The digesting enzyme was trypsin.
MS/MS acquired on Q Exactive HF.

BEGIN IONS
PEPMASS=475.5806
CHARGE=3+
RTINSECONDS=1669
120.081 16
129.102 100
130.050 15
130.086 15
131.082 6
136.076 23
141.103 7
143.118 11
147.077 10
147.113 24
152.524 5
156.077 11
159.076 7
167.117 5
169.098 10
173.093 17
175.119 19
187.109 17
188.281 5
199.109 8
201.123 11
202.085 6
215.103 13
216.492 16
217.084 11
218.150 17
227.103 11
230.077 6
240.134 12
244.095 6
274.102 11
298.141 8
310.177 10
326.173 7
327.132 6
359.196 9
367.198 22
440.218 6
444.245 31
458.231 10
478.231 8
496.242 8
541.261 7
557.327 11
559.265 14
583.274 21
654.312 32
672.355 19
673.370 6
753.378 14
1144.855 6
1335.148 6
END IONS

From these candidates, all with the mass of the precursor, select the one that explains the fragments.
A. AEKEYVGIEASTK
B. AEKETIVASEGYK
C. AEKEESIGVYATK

B, sequence AEKETIVASEGYK.

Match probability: 0.99
Fragment annotation: y1-18 = 129.102, y1-17 = 130.086, immonium Y = 136.076, y2-17^2+ = 147.077, y1 = 147.113, a2 = 173.093, internal-SEG = 274.102, y2 = 310.177, internal-KET = 359.196, y3 = 367.198, b4-18 = 440.218, y4-18 = 478.231, y4 = 496.242, b5-18 = 541.261, y5 = 583.274, y6 = 654.312, b6 = 672.355, y7 = 753.378